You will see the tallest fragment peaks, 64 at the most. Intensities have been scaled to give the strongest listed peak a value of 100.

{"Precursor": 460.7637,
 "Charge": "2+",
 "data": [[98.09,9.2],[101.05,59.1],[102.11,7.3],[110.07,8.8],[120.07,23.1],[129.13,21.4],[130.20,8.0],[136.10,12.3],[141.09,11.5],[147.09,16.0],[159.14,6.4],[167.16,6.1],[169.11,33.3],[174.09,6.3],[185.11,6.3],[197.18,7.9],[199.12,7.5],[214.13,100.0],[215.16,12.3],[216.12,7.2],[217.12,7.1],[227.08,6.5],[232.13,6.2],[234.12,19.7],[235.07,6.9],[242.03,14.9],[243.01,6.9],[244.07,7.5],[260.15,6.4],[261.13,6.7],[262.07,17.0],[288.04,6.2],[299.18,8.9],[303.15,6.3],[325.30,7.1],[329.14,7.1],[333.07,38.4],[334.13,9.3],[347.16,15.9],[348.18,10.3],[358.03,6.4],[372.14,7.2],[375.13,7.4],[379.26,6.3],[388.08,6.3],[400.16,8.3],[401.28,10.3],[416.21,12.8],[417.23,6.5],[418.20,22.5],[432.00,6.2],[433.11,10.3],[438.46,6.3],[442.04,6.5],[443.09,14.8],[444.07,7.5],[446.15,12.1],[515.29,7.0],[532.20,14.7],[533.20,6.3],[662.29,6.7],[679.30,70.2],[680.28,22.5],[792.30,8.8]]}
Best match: KIFN[Deamidated]GVNK
Est. probability: 50%
Could also be: KIFNGVN[Deamidated]K, 45%
Localization is not certain.
Explained peaks, assuming the first: 101.05: a1, 120.07: Imm-F, 129.13: y1-H2O, 147.09: y1, 214.13: a2, 242.03: b2, 261.13: y2, 372.14: b3-NH3, 400.16: y4-NH3, 515.29: y5-NH3, 532.20: y5, 533.20: y5 isotope, 662.29: y6-NH3, 679.30: y6, 680.28: y6 isotope, 792.30: y7

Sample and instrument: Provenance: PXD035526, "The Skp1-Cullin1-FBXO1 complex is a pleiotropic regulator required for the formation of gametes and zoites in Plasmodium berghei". Species sampled: Plasmodium berghei anka. The sample: strain: ANKA; extract: anti-HA co-immunoprecipitation. Low-resolution MS/MS; allow 0.5 m/z on fragment masses.